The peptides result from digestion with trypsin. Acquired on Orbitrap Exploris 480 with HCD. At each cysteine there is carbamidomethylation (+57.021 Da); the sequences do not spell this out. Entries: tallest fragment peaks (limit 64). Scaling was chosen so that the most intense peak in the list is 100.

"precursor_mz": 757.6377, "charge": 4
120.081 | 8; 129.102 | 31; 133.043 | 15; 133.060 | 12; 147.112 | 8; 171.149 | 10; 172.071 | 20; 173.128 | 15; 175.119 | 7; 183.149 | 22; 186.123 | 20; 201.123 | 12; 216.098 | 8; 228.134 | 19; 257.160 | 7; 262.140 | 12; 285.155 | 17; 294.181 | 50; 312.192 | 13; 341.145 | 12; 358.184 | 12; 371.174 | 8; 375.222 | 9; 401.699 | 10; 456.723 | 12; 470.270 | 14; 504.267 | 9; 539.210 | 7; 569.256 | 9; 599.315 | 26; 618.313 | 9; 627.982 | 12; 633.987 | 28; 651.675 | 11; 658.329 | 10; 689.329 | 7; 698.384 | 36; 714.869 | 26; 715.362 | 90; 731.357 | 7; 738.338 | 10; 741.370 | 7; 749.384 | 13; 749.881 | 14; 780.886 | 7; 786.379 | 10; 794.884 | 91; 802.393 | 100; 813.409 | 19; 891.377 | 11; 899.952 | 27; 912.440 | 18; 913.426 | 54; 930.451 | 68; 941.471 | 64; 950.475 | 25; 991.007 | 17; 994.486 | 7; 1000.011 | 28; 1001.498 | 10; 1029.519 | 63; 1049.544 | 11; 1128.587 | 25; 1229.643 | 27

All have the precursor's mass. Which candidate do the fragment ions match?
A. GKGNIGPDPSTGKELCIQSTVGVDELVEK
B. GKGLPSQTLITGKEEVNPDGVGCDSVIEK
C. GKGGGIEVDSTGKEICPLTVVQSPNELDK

Chosen: C (GKGGGIEVDSTGKEICPLTVVQSPNELDK). Matched b and y ions stand at 5 for A, 2 for B and 27 for C.

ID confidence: very strong, 99%
Marked peaks:
147.112 y1
262.140 y2
375.222 y3
504.267 y4
618.313 y5
715.362 y6
358.184 y6^2+
802.393 y7
401.699 y7^2+
930.451 y8
1029.519 y9
1128.587 y10
1229.643 y11
186.123 b2
470.270 b6
599.315 b7
698.384 b8
813.409 b9
1001.498 b11
658.329 b14^2+
714.869 b15^2+
794.884 b16^2+
899.952 b18^2+
950.475 b19^2+
633.987 b19^3+
1000.011 b20^2+
1049.544 b21^2+
129.102 y1-18
912.440 y8-18
913.426 y8-17
456.723 y8-18^2+
786.379 b16-17^2+
941.471 b19-18^2+
991.007 b20-18^2+
172.071 int(GGG)
173.128 int(TV-28)
201.123 int(TV)
216.098 int(QS)
228.134 int(VQ)
285.155 int(GGGI)
294.181 int(PLT-18)
312.192 int(PLT)
341.145 int(PNE)
371.174 int(ICP)
569.256 int(PNELD)
133.043 immonium C(cam)